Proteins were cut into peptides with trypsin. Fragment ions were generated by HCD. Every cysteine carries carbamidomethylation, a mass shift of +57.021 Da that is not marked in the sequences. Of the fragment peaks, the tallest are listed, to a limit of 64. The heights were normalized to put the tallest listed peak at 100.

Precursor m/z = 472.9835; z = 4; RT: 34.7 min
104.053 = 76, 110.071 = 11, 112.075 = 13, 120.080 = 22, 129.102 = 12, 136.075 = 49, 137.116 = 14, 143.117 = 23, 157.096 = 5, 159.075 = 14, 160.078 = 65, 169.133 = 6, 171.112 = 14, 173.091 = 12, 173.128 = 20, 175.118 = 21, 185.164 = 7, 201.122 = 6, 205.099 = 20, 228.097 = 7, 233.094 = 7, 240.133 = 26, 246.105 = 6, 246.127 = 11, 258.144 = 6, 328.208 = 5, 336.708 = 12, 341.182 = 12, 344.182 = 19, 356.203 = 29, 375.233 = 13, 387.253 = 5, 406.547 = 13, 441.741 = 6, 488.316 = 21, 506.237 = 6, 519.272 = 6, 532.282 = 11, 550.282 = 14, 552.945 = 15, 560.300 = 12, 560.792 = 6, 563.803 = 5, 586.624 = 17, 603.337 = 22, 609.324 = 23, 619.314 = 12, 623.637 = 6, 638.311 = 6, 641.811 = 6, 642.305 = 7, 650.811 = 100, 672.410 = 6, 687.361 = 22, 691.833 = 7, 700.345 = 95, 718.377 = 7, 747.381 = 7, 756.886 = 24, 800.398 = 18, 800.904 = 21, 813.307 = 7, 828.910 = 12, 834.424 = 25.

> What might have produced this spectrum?
MTGSLVSDRSHDDIVTR (99%)

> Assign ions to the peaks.
| m/z | ion |
|---|---|
| 104.053 | M immonium |
| 110.071 | H immonium |
| 159.075 | internal-TG |
| 173.128 | internal-SL-CO |
| 175.118 | y1 |
| 201.122 | internal-SL |
| 205.099 | a2 |
| 228.097 | internal-TGS-H2O |
| 233.094 | b2 |
| 240.133 | internal-GSL-H2O |
| 246.105 | internal-TGS |
| 258.144 | internal-GSL |
| 375.233 | y3 |
| 488.316 | y4 |
| 552.945 | y15(3+) |
| 586.624 | y16(3+) |
| 603.337 | y5 |
| 641.811 | y11-H2O(2+) |
| 642.305 | y11-NH3(2+) |
| 650.811 | y11(2+) |
| 691.833 | y12-NH3(2+) |
| 700.345 | y12(2+) |
| 718.377 | y6 |
| 756.886 | y13(2+) |
| 800.398 | y14(2+) |
| 800.904 | y14(2+) 13C |
| 828.910 | y15(2+) |

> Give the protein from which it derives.
Histone acetyltransferase KAT5 (KAT5, Q92993), residues 212 to 228.

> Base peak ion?
The signal at m/z 650.811 corresponds to y11(2+), namely the last 11 residues (SDRSHDDIVTR), charge 2+.